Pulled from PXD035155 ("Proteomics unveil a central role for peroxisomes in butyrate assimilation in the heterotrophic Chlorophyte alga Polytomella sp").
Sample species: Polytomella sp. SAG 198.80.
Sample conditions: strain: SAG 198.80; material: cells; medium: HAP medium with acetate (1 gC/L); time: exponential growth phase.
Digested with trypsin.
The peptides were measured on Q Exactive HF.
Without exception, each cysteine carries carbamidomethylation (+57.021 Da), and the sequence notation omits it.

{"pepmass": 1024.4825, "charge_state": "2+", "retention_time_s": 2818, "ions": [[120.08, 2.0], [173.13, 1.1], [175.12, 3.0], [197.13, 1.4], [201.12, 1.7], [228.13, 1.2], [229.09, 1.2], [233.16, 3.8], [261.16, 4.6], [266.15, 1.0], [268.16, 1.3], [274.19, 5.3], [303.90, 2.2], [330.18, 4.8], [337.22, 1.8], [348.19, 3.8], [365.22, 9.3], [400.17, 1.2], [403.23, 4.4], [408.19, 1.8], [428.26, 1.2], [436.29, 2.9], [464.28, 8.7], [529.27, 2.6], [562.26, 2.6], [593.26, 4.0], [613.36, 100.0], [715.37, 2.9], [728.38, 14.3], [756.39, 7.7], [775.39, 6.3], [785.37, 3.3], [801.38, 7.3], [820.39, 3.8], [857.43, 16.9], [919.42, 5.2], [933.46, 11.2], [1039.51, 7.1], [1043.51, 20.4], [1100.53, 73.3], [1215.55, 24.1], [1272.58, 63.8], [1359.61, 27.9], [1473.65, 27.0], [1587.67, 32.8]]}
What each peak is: [(175.12, "y_1+ +R"), (274.19, "y_2+ +V"), (403.23, "y_3+ +E"), (613.36, "y_5+ +PI"), (728.38, "y_6+ +D"), (857.43, "y_7+ +E"), (1043.51, "y_8+ +W"), (1100.53, "y_9+ +G"), (1215.55, "y_10+ +N(+0.98)"), (1272.58, "y_11+ +G"), (1359.61, "y_12+ +S"), (1473.65, "y_13+ +N"), (261.16, "b_2+ +FL"), (348.19, "b_3+ +S"), (330.18, "b_3-H2O+"), (233.16, "a_2+"), (173.13, "internal LS-CO"), (201.12, "internal LS"), (228.13, "internal LN"), (229.09, "internal NN"), (120.08, "imm. F")]
Top hit: FLSLNNSGN(+0.98)GWEDPIEVR (prob. 99%)
PTMs: deamidation on N9 | Elemental formula: C90H134N24O31 | Calculated monoisotopic mass: 2046.9647 Da | Matched intensity: 76% | Backbone bonds with an ion: 14 of 17 | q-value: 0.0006 | Protein: Uncharacterized protein (PPAR00522_LOCUS15349, A0A7S0VA47) | Protein positions: 191-208